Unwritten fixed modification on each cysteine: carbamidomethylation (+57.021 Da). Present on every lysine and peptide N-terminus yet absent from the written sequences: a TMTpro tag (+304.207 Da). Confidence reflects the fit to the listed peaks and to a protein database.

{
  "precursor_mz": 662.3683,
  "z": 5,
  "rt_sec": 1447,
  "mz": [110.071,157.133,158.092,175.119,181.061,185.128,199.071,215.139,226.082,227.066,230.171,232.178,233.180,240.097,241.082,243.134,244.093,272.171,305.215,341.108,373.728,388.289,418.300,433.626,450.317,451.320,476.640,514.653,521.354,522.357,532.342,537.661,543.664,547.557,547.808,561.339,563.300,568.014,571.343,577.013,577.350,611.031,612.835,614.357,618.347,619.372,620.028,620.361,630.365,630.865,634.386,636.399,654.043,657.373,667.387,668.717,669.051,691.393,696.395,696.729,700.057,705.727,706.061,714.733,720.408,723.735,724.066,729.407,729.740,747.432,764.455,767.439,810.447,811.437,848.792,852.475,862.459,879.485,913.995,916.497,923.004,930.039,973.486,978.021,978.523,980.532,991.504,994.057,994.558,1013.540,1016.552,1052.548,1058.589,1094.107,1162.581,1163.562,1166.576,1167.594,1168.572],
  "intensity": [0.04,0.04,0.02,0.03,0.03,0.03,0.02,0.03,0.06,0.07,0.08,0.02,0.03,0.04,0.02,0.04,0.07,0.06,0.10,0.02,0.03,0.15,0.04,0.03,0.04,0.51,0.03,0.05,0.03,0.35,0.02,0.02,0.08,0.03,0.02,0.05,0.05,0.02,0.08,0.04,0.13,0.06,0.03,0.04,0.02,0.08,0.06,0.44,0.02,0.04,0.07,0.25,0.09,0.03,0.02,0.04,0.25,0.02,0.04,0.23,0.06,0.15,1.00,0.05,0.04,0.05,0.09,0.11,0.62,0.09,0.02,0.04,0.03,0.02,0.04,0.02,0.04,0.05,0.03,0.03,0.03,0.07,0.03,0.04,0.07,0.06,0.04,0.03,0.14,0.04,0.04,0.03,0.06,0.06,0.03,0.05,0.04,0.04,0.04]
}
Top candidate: KKEENSTEEQALEDQNAK
How sure: near certain, 99%
Other contenders: none in contention
Modifications: only the fixed ones
Chemical formula: C116[13C]28H239N29[15N]8O49
Mass error: +0.0 ppm
Share of listed intensity explained: 58%
Bonds covered: 15 of 17
Measured neutral mass: 3306.805 Da
Order not fixed by the main ion series: K1-E3
Identified fragments: {"y1": 451.320, "y2": 522.357, "y3": 636.399, "y4": 764.455, "y5": 879.485, "b3³⁺": 433.626, "b4³⁺": 476.640, "b5³⁺": 514.653, "b6³⁺": 543.664, "b7³⁺": 577.350, "b8²⁺": 930.039, "b8³⁺": 620.361, "b9²⁺": 994.558, "b10²⁺": 1058.589, "b10³⁺": 706.061, "b11²⁺": 1094.107, "b11³⁺": 729.740, "b12³⁺": 767.439, "b13³⁺": 810.447, "b14³⁺": 848.792, "y3-NH3": 619.372, "y4-NH3": 747.432, "y5-NH3": 862.459, "y6-NH3": 991.504, "int AL-CO": 157.133, "int AL": 185.128, "int LE-CO": 215.139, "int EN-H2O": 226.082, "int LE": 243.134, "int EN": 244.093, "int KEE": 691.393, "cleaved tag": 305.215}

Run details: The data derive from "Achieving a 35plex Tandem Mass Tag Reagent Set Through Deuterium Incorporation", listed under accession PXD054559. Organism of origin: Homo sapiens. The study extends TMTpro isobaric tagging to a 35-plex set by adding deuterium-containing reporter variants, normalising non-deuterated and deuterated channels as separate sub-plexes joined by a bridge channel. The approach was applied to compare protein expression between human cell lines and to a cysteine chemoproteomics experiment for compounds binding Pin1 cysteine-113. The sample: material: cells. The enzyme used for digestion was trypsin. Fragmentation mode: HCD.